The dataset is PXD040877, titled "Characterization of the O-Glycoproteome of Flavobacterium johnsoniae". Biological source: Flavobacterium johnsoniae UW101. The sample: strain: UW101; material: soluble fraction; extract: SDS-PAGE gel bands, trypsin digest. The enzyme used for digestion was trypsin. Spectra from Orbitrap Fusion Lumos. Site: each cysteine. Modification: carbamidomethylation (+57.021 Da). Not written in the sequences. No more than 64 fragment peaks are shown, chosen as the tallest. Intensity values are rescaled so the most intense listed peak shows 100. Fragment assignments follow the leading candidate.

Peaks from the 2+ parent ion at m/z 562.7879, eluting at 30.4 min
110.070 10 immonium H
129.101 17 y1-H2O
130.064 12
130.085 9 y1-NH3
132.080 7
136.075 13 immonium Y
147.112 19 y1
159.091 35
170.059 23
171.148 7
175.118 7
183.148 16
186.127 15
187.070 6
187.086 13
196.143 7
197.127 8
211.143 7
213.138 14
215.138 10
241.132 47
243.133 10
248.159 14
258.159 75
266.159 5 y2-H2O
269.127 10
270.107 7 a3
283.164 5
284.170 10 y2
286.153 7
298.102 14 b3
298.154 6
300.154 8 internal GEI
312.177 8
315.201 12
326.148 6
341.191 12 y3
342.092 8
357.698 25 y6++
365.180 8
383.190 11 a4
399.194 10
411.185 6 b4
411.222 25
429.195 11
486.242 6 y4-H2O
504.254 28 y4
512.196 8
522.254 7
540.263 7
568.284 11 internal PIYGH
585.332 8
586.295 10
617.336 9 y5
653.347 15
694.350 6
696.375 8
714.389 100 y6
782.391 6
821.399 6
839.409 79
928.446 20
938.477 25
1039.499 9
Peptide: (pyro)-QGEIPIYGHK (0.99)
Cleavages seen: 7 of 9 | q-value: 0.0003 | From protein: Beta-lactamase domain protein (Fjoh_2442, A5FH55) | Protein positions: 93-102 | Order not fixed by the main ion series: Q1-E3
Likely interfering peptide: WVGELEYTK (2+, m/z 562.78): 248.159 [y2] | 286.153 [b2] | 411.222 [y3] | 540.263 [y4] | 653.347 [y5] | 782.391 [y6] | 839.409 [y7] | 938.477 [y8]